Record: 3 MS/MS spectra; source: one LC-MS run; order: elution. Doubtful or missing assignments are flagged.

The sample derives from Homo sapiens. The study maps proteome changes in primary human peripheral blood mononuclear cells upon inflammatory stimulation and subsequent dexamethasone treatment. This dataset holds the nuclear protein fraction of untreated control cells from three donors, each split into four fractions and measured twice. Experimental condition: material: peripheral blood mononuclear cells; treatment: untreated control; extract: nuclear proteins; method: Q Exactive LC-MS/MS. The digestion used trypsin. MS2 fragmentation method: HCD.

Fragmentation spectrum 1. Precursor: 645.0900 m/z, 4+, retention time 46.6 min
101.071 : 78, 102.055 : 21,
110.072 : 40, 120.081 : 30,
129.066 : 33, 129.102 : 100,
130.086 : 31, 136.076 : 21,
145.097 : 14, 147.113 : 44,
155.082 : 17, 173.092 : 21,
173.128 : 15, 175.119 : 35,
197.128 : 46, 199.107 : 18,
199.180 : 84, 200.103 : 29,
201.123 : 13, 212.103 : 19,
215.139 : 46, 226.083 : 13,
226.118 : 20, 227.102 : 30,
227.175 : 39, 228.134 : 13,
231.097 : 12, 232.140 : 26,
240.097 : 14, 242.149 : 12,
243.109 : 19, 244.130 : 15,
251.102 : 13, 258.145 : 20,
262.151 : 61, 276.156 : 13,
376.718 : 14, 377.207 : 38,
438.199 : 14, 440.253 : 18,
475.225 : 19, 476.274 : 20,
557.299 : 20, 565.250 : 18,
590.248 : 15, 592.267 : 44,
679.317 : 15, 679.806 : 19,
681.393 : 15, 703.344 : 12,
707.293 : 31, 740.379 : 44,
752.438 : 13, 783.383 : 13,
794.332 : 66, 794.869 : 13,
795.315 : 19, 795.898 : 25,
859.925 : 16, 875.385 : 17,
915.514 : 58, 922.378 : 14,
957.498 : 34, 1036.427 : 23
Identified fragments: 147.113 = y1; 276.156 = y2; 377.207 = y3; 476.274 = y4; 915.514 = y9; 740.379 = y15²⁺; 227.175 = b2; 129.102 = y1-H2O; 130.086 = y1-NH3; 258.145 = y2-H2O; 795.898 = y16-NH3²⁺; 859.925 = y17-NH3²⁺; 681.393 = b7-H2O; 752.438 = b8-H2O; 199.180 = a2; 226.118 = TAA-H2O internal; 242.149 = AAV internal; 243.109 = QGG internal; 244.130 = TAA internal; 440.253 = PTAAV internal; 101.071 = imm. Q; 102.055 = imm. E; 110.072 = imm. H
Proposed peptides:
1. LLQTAATAAQQGGQANHPTAAVVTEK via the M+1 peak, 75%
2. LLQTAATAAQQ[Deamidated]GGQANHPTAAVVTEK, 5%
3. LLQTAATAAQ[Deamidated]QGGQANHPTAAVVTEK, 5%
Protein match: Signal transducer and activator of transcription 3 (STAT3, P40763) | Protein positions: 115-140 | Precursor neutral mass: 2576.331 Da (M+1 peak)

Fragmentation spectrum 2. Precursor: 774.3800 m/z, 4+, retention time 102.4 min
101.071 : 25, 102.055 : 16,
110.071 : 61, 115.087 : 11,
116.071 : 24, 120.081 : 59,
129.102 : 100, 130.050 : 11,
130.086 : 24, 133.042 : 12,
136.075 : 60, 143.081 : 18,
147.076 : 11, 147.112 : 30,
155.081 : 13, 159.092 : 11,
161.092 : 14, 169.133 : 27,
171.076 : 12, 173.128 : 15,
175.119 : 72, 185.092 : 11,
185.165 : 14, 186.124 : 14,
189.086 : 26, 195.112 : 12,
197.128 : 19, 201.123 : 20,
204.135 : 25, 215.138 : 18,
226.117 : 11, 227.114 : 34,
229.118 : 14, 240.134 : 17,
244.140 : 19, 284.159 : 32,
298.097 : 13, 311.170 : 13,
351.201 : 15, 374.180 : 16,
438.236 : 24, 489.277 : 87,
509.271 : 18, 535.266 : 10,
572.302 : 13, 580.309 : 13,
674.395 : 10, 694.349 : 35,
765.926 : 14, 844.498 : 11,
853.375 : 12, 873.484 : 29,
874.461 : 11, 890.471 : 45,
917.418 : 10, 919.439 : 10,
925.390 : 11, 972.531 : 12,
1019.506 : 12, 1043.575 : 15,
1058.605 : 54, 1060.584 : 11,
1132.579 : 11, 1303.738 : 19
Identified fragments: 147.112 = y1; 204.135 = y2; 351.201 = y3; 438.236 = y4; 509.271 = y5; 580.309 = y6; 694.349 = y7; 890.471 = y9; 1019.506 = y10; 189.086 = b2; 925.390 = b7; 853.375 = b13²⁺; 129.102 = y1-H2O; 130.086 = y1-NH3; 186.124 = y2-H2O; 171.076 = b2-H2O; 284.159 = b3-H2O; 161.092 = a2; 311.170 = PVN internal; 101.071 = imm. Q; 102.055 = imm. E; 110.071 = imm. H; 120.081 = imm. F; 133.042 = imm. C(cam); 136.075 = imm. Y
Proposed peptides:
1. STLYC[Carbamidomethyl]HYLLHC[Carbamidomethyl]QEQKLEPVNAASFGK via the M+1 peak, 90%
Intensity explained: 48% | Protein match: MHC class II regulatory factor RFX1 (RFX1, P22670) | Protein positions: 457-482 | Precursor neutral mass: 3093.491 Da (M+1 peak)
Likely co-fragmented peptide: SRFLAVGLVDNTVR, 2+, precursor 773.94. Ions: 175.119 = y1; 244.140 = b2; 489.277 = y4; 674.395 = b6; 844.498 = b8; 1303.738 = y12

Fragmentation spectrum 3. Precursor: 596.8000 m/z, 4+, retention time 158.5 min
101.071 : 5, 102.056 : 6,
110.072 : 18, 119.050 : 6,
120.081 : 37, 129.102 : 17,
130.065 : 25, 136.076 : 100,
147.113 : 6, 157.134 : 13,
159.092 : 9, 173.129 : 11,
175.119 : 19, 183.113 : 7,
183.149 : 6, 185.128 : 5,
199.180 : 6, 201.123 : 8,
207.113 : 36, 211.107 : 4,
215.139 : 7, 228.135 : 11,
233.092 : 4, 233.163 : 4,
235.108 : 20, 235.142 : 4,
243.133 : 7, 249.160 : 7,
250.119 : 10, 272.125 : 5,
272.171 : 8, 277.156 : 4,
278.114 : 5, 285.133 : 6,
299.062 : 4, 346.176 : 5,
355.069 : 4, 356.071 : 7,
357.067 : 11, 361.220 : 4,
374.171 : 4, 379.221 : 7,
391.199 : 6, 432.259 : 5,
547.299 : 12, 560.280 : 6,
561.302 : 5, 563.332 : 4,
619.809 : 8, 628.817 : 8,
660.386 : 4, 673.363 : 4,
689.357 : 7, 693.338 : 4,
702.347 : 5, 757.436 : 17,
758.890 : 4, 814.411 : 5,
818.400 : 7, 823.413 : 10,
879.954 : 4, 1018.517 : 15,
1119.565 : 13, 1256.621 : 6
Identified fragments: 175.119 = y1; 432.259 = y3; 561.302 = y4; 689.357 = y5; 818.400 = y6; 1018.517 = y8; 1119.565 = y9; 560.280 = y9²⁺; 1256.621 = y10; 628.817 = y10²⁺; 702.347 = y11²⁺; 758.890 = y12²⁺; 823.413 = y13²⁺; 879.954 = y14²⁺; 235.108 = b2; 619.809 = y10-H2O²⁺; 693.338 = y11-H2O²⁺; 814.411 = y13-H2O²⁺; 207.113 = a2; 157.134 = AL-CO internal; 173.129 = SI-CO internal; 183.113 = SI-H2O internal; 185.128 = AL internal; 201.123 = SI internal; 215.139 = LE-CO internal; 243.133 = LE internal; 249.160 = YL-CO internal; 277.156 = YL internal; 285.133 = FH internal; 101.071 = imm. Q; 102.056 = imm. E; 110.072 = imm. H; 120.081 = imm. F; 136.076 = imm. Y
Proposed peptides:
1. YALN[Deamidated]YLELFHTSIEQEKER, 98%
Intensity explained: 66% | Protein match: E1A-binding protein p400 (EP400, Q96L91) | Protein positions: 2165-2183 | Precursor neutral mass: 2383.171 Da